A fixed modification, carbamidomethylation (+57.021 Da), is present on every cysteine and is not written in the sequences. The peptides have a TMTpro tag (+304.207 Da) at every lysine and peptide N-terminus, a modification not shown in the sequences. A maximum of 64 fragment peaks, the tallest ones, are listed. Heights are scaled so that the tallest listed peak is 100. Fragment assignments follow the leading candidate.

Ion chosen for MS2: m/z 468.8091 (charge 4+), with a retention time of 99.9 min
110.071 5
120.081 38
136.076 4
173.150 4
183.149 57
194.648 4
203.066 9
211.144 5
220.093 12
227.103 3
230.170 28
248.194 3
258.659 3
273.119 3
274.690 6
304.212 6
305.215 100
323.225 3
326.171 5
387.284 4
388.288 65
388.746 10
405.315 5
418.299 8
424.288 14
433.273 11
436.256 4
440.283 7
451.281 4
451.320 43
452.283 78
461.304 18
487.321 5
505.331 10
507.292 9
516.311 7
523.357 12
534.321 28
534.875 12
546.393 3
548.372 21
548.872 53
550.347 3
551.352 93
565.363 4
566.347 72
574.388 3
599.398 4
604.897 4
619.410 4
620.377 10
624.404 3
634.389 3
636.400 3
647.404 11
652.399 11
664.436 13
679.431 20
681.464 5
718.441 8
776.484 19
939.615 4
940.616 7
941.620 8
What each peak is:
* 120.08 = Imm-F
* 183.15 = internal PI-CO
* 211.14 = internal PI
* 305.22 = tag ion
* 326.17 = internal PID
* 388.75 = y4++
* 424.29 = a1
* 451.32 = y1
* 452.28 = b1
* 523.36 = a2
* 546.39 = internal IK
* 548.87 = b4++
* 551.35 = b2
* 566.35 = y2
* 604.90 = y5++
* 664.44 = b3
* 679.43 = y3
* 776.48 = y4
Proposed peptides:
  FVIKPIDK - 99%
Mods: only the fixed ones | Elemental formula: C71[13C]21H153N13[15N]6O20 | Precursor error: +0.4 ppm | Explained intensity: 62% | Cleavages seen: 7 of 7 | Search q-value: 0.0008 | Measured neutral mass: 1871.207 Da | Residues whose order the peaks leave open: none

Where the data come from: Sample organism: Homo sapiens. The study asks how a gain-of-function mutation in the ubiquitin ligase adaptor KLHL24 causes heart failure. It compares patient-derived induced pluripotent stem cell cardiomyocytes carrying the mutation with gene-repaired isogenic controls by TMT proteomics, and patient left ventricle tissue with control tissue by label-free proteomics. Protein cleavage by trypsin. The mass spectrometer used was Orbitrap Exploris 480, with HCD as the fragmentation method.